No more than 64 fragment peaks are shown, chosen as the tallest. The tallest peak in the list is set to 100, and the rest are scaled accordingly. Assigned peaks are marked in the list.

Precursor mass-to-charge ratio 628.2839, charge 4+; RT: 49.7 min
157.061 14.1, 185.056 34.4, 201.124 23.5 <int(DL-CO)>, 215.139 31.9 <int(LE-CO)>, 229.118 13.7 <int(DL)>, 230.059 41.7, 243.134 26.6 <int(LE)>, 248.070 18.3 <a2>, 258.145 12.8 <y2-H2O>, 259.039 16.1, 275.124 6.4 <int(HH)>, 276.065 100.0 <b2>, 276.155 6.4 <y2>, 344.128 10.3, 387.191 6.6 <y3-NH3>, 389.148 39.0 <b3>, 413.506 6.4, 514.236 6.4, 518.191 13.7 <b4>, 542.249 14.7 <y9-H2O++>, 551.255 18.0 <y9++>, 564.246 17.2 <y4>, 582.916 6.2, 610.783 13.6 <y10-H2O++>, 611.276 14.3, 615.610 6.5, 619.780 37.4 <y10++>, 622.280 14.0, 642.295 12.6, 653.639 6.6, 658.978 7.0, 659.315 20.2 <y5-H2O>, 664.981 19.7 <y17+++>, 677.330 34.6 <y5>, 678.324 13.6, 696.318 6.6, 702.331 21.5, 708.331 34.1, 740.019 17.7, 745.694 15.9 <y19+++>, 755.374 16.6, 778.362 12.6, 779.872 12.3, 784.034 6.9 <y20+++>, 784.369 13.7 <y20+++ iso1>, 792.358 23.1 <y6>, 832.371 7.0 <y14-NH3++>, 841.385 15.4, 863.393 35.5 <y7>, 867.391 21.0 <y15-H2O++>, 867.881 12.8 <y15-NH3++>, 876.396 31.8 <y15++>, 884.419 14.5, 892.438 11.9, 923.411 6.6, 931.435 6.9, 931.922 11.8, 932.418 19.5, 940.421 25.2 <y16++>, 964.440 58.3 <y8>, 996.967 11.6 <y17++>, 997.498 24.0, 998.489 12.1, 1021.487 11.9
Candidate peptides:
#1 C[+57.0215]DLEIQANGRDHHTADLC[+57.0215]QEK	near certain, 99%
Modifications: carbamidomethylation on C1 and carbamidomethylation on C18
Chemical formula: C100H160N34O38S2
Monoisotopic mass: 2509.1074 Da
Matched intensity: 61%
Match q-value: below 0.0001
From protein: Protein-glutamine gamma-glutamyltransferase 2 (Tgm2, P21981)
Protein positions: 10-30
Taxon: Mus musculus

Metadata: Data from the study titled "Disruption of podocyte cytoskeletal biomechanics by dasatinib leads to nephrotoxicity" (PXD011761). Sample organism: Mus musculus. The sample: strain: conditionally immortalized mouse podocyte line; material: differentiated podocytes (cultured cells); treatment: dasatinib; dose: 2 µM; time: 1 h treatment; extract: phosphotyrosine immunoprecipitation, in-gel trypsin digest. For digestion, trypsin was used. Instrument of acquisition: Q Exactive.